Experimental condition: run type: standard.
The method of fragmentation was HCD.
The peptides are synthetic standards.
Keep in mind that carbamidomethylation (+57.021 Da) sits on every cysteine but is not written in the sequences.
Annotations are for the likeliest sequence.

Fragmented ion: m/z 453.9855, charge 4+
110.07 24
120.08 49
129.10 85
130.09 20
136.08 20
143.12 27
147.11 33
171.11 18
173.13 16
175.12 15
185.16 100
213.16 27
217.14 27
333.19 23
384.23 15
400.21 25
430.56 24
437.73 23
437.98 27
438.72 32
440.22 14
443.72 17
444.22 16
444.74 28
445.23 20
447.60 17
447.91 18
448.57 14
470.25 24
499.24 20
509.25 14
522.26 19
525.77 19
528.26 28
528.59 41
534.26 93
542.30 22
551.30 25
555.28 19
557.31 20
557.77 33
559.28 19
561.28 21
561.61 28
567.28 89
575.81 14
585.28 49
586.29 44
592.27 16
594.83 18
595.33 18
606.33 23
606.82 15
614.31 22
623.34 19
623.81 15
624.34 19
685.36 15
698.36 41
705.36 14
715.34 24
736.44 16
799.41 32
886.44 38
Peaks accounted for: H immonium 110.07, y_1-18 129.10, y_1-17 130.09, y_1 147.11, a_2 185.16, b_2 213.16, y_2 333.19, y_6^2 400.21, y_7^2 443.72, y_3 470.25, y_8-18^2 499.24, y_13^3 534.26, y_14^3 567.28, y_4 585.28, y_5 698.36, y_6 799.41, y_7 886.44
Peptide matches: {"LVERATQESTLDHWK": 0.99}
Calculated monoisotopic mass: 1811.9166 Da | Explained intensity: 42% | Neutral mass: 1811.913 Da | Stretches of unproven order: E3-E8